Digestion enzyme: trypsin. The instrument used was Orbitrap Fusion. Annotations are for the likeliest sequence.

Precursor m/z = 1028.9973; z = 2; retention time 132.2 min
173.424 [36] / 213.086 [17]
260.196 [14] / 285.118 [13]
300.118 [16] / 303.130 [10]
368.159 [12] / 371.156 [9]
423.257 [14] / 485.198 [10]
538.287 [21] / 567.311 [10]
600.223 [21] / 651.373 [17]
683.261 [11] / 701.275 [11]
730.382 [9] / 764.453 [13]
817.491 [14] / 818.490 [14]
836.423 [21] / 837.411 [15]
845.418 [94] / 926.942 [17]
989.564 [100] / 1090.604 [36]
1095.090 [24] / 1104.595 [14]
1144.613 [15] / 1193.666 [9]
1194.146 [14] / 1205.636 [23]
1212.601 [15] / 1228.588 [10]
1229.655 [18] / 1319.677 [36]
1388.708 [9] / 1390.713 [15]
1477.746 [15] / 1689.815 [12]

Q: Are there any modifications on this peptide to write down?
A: Yes, modified as follows: deamidation on N5.

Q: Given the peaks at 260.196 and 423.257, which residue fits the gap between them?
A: The match is tyrosine (Y): gap 163.061, residue mass 163.063.

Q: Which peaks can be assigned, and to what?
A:
260.196,y2 +LK
423.257,y3 +Y
538.287,y4 +D
651.373,y5 +L
764.453,y6 +L
989.564,y8 +PQ
1090.604,y9 +T
1205.636,y10 +D
1319.677,y11 +N
1390.713,y12 +A
1477.746,y13 +S
1689.815,y15 +PN[Deamidated]
845.418,y15^2
926.942,y16^2 +Y
368.159,b3 +FGY
213.086,internal-PN[Deamidated]
300.118,internal-PN[Deamidated]S
371.156,internal-PN[Deamidated]SA
485.198,internal-PN[Deamidated]SAN
567.311,internal-PQLLD
600.223,internal-PN[Deamidated]SAND

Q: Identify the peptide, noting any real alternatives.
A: FGYPN[Deamidated]SANDTPQLLDYLK
Match probability: 0.98

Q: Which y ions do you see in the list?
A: y2, y3, y4, y5, y6, y8, y9, y10, y11, y12, y13, y15 and y16.

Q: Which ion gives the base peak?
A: The peak at m/z 989.564 belongs to y8, i.e. the last 8 residues (PQLLDYLK), charge 1+.

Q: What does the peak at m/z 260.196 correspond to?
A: The signal at m/z 260.196 is annotated y2: the last 2 residues (LK), charge 1+.